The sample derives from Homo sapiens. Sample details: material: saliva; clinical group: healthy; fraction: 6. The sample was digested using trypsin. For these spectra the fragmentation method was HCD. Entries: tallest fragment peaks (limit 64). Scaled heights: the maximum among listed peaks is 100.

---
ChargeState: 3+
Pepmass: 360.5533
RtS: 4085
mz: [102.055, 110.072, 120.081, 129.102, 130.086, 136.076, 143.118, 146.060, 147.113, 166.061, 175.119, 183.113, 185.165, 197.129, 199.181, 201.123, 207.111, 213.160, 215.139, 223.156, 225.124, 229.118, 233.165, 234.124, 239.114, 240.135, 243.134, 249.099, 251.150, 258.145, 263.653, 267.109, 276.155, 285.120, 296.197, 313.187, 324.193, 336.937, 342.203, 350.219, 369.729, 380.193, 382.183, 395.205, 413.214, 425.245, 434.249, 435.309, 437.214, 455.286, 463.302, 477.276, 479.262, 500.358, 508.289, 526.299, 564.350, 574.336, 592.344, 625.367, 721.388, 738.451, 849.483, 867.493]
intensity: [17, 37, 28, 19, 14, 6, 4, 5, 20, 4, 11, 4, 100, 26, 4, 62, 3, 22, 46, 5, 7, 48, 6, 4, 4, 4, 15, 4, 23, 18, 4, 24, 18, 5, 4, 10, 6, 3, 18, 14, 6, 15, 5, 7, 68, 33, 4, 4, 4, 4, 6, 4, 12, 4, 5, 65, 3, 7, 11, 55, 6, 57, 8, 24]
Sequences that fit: {"IVQ(deam)LVLHEK": "99%"}
Mods: deamidation on Q3
Calculated mass: 1078.6386 Da
Mass error: -0.5 ppm
Share of listed intensity explained: 84%
Cleavages seen: 7 of 8
Protein's organism: Homo sapiens
Precursor neutral mass: 1078.638 Da
Residues the ladder does not order: I1-V2
Peak identities: 147.113 = y1; 276.155 = y2; 413.214 = y3; 207.111 = y3^2; 526.299 = y4; 263.653 = y4^2; 625.367 = y5; 313.187 = y5^2; 738.451 = y6; 369.729 = y6^2; 867.493 = y7; 434.249 = y7^2; 213.160 = b2; 342.203 = b3; 455.286 = b4; 129.102 = y1-H2O; 130.086 = y1-NH3; 258.145 = y2-H2O; 395.205 = y3-H2O; 508.289 = y4-H2O; 849.483 = y7-H2O; 425.245 = y7-H2O^2; 324.193 = b3-H2O; 185.165 = a2; 201.123 = internal-VQ(deam)-CO; 215.139 = internal-Q(deam)L-CO; 223.156 = internal-LH-CO; 229.118 = internal-VQ(deam); 239.114 = internal-HE-CO; 243.134 = internal-Q(deam)L; 249.099 = internal-HE-H2O; 251.150 = internal-LH; 267.109 = internal-HE; 350.219 = internal-VLH; 380.193 = internal-LHE; 463.302 = internal-LVLH; 479.262 = internal-VLHE; 102.055 = imm(E); 110.072 = imm(H)